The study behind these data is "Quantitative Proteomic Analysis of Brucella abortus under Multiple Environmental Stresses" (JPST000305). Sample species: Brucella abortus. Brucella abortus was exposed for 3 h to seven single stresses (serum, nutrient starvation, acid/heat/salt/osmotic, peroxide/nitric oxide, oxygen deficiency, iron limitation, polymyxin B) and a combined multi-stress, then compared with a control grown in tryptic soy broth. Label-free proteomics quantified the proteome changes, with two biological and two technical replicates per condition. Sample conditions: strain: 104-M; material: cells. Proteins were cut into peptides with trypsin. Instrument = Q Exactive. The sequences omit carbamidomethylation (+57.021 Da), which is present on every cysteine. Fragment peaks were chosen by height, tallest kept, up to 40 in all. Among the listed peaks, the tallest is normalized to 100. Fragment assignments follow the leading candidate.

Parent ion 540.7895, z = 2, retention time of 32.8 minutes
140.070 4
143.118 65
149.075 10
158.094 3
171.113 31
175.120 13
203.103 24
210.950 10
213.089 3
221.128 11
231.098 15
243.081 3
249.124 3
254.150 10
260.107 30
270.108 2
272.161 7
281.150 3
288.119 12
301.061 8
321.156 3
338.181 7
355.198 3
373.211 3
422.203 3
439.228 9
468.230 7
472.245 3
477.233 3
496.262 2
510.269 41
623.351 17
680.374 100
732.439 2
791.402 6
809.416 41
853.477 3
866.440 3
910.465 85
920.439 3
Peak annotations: 175.120 [y1 +R], 338.181 [y2 +Y], 439.228 [y3 +T], 510.269 [y4 +A], 623.351 [y5 +I], 680.374 [y6 +G], 809.416 [y7 +E], 910.465 [y8 +T], 171.113 [b2 +AV], 272.161 [b3 +T], 158.094 [y1-NH3], 321.156 [y2-NH3], 422.203 [y3-NH3], 791.402 [y7-H2O], 496.262 [y9-H2O++], 254.150 [b3-H2O], 143.118 [a2], 203.103 [int TE-CO], 213.089 [int TE-H2O], 231.098 [int TE], 270.108 [int TEG-H2O], 288.119 [int TEG]
Best hit: AVTEGIATYR 99%
Modifications: none
Calculated mass: 1079.5611 Da
Precursor error: +3.1 ppm
Intensity explained: 82%
Bond coverage: 8 of 9
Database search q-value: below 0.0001
Organism: Brucella abortus
Neutral mass: 1079.564 Da